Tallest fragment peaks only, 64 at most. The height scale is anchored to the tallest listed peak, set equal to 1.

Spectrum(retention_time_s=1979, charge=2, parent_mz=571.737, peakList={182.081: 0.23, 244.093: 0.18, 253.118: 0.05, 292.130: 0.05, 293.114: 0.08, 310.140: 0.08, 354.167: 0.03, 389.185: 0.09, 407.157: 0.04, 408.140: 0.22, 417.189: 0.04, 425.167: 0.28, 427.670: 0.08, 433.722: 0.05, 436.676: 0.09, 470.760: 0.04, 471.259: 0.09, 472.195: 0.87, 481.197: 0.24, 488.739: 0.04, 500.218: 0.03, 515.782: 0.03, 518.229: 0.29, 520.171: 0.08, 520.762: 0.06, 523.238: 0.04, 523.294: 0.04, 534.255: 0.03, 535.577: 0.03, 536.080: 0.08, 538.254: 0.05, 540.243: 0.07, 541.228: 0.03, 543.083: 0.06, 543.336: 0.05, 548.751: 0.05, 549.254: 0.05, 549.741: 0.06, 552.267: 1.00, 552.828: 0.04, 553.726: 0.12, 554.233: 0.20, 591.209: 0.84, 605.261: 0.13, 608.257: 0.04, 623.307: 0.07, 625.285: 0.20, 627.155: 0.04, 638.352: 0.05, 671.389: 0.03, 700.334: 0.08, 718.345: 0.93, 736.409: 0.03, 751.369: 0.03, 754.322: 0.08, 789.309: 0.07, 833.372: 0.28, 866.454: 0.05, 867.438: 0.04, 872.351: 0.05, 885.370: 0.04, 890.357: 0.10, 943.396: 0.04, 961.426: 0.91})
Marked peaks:
y(1)	182.081
b(2)	244.093
y(2)	253.118
y(3)	354.167
b(4)	520.171
y(5)-H2O	534.255
y(5)	552.267
b(5)	591.209
y(6)	623.307
b(7)	789.309
b(8)-H2O	872.351
b(8)	890.357
Top hit: NEM[Oxidation]EAPTTAY
Reliability: secure
Modifications: oxidation on M3; Chemical formula: C47H71N11O20S; From protein: Hematopoietic lineage cell-specific protein (HCLS1, P14317); Protein positions: 213-222; Protein's organism: Homo sapiens
Probably co-isolated: KEMESIDQY, charge 2, m/z 571.76; its peaks: y(2) 310.140, b(3) 389.185, y(3) 425.167, b(4) 518.229, y(4) 538.254, b(5) 605.261, y(5) 625.285, b(6) 718.345, y(6) 754.322, b(7) 833.372, y(7) 885.370, b(8) 961.426

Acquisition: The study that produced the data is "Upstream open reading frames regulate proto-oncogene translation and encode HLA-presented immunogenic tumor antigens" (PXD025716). The specimen is from Homo sapiens. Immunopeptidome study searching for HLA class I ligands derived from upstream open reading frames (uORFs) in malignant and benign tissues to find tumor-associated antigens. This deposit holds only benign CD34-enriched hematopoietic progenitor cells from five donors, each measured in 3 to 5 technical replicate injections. Protease treatment was omitted before the peptides were measured. Fragmentation by CID.